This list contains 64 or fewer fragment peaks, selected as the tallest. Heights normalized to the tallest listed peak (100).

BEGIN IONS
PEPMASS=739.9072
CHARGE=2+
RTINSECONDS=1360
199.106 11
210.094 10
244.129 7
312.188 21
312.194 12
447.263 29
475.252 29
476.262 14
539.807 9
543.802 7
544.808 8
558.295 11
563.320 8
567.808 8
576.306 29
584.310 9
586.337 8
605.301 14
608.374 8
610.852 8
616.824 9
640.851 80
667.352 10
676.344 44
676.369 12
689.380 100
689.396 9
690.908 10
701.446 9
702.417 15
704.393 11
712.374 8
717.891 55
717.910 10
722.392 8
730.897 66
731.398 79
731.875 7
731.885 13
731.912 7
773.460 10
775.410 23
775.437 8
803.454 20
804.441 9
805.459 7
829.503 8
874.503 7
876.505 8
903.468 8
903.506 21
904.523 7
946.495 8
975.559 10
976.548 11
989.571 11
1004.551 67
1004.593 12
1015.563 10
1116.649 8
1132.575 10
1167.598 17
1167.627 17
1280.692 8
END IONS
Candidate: TPLYTKVATWGNK
ID confidence: near certain
Modifications: none
Elemental formula: C69H107N17O19
Theoretical neutral mass: 1477.7929 Da
Error: +4.7 ppm
Measured neutral mass: 1477.800 Da
Order taken from the database: W10-K13
Assigned peaks: 605.301 y5, 676.344 y6, 775.410 y7, 903.506 y8, 1004.551 y9, 1167.627 y10, 584.310 y10^2, 1280.692 y11, 640.851 y11^2, 689.380 y12^2, 199.106 b2, 312.194 b3, 475.252 b4, 576.306 b5, 704.393 b6, 803.454 b7, 874.503 b8, 975.559 b9, 244.129 y2-NH3, 558.295 b5-H2O, 447.263 a4, 730.897 precursor-H2O^2, 731.398 precursor-NH3^2, 702.417 int(PLYTKV)

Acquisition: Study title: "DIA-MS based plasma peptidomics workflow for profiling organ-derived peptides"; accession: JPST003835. The material is from Mus musculus. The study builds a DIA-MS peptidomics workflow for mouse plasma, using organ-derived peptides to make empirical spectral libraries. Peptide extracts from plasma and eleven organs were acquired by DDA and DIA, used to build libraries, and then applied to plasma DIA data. Experimental condition: material: liver; extract: endogenous peptide extract. The peptides went into the measurement without being digested by a protease. Acquisition instrument: timsTOF HT.